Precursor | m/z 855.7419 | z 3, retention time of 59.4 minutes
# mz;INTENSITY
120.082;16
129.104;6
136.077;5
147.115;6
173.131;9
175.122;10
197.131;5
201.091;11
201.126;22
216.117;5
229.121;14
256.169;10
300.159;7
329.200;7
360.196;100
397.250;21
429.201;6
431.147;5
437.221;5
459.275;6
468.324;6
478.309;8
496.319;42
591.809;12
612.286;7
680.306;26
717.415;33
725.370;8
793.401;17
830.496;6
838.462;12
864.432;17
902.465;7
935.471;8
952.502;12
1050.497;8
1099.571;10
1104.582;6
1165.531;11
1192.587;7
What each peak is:
175.122 → y1 +R
437.221 → y3 +FD
680.306 → y5 +NE
793.401 → y6 +I
864.432 → y7 +A
935.471 → y8 +A
1050.497 → y9 +D
1165.531 → y10 +D
612.286 → b5
725.370 → b6 +I
838.462 → b7 +I
952.502 → b8 +N
1099.571 → b9 +F
591.809 → b10-H2O(2+)
256.169 → internal AAI
431.147 → internal AEDD
120.082 → F immonium
136.077 → Y immonium
Best hit: [Delta:H(2)C(2)]-EGVYHIINFTAEDDAAINEFDR
Chance of being right: 75%
Measured neutral mass: 2564.204 Da

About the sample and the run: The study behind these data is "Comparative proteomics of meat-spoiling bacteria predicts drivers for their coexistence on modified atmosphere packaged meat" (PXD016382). Recorded for this sample: material: bacterial cells; medium: meat simulation medium; time: exponential growth phase. Enzyme used for proteolysis: trypsin. Fragmentation by HCD; spectra measured on Q Exactive HF-X.